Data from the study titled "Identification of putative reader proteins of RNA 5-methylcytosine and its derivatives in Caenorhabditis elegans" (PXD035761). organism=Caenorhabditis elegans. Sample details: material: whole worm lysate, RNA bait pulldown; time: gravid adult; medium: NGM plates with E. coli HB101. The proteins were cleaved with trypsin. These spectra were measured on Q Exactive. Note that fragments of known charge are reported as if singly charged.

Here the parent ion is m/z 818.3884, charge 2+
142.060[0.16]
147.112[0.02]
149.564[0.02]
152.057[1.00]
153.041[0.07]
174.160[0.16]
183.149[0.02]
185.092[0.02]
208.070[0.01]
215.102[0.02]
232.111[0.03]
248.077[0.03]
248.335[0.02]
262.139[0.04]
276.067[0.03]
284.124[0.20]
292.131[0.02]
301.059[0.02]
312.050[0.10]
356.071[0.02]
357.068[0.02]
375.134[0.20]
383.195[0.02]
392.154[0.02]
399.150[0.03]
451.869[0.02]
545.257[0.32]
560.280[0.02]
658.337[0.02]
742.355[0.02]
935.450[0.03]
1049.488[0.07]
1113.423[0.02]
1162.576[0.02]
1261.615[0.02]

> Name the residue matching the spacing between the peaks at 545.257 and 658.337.
The residue mass of leucine or isoleucine (L/I) is 113.084, which matches the gap of 113.080.

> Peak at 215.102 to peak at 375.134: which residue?
The gap is 160.032, which matches cysteine (C) with carbamidomethylation, residue mass 160.031.

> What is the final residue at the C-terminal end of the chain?
The residue is lysine (K).

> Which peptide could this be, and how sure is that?
1. VDC(cam)VINYNLPADDK [99%]

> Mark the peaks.
545.26 y5; 284.12 internal PAD; 375.13 b3; 1049.49 y9; 262.14 y2; 935.45 y8; 399.15 internal PADD; 658.34 y6; 147.11 y1; 1162.58 y10; 392.15 internal NYN; 215.10 b2

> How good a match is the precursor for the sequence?
Theoretical m/z = 818.3878, thus error = +0.7 ppm.

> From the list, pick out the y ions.
y1, y2, y5, y6, y8, y9 and y10.